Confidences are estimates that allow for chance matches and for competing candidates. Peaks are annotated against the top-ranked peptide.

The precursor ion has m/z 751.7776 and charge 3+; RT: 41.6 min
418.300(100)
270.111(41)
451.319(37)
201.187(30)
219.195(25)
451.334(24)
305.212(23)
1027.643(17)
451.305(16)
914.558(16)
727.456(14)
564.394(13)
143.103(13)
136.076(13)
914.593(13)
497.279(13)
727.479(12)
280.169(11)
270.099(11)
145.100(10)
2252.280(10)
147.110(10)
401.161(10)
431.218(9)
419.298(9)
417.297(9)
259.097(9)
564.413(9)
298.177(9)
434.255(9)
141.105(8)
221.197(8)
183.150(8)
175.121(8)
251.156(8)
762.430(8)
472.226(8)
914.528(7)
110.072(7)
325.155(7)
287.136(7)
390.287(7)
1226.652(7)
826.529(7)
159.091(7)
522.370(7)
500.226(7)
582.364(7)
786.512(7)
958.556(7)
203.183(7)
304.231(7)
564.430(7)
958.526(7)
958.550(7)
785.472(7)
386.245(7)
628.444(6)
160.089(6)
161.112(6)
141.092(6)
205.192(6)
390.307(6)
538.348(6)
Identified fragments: 451.319 [y1 +K(itraq8)] | 564.394 [y2 +I] | 727.456 [y3 +Y] | 826.529 [y4 +V] | 1226.652 [y8] | 418.300 [b1 +(itraq8)-I] | 628.444 [b3 +PL] | 786.512 [b5 +SA] | 914.558 [b6 +Q] | 1027.643 [b7 +L] | 390.307 [a1] | 287.136 [int. SAQ] | 298.177 [int. PLS] | 136.076 [imm Y] | 305.212 [tag ion]
Peptide: (itraq8)-IPLSAQLPGDMVYIK(itraq8), 0.99
Mods: an iTRAQ 8-plex tag on the N-terminus and an iTRAQ 8-plex tag on K15 | Chemical formula: C90[13C]14H173N23[15N]2O27S | Calculated mass: 2252.3064 Da | Precursor error: +2.0 ppm | Bonds covered: 9 of 14 | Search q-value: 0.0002 | Measured neutral mass: 2252.311 Da

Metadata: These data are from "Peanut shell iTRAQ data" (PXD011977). Sample species: Arachis hypogaea. Experimental condition: run type: fraction series; material: shell; extract: high-pH reversed-phase peptide fraction; itraq channels: mixed treatment conditions. Protease used: trypsin. The instrument in this experiment was TripleTOF 5600.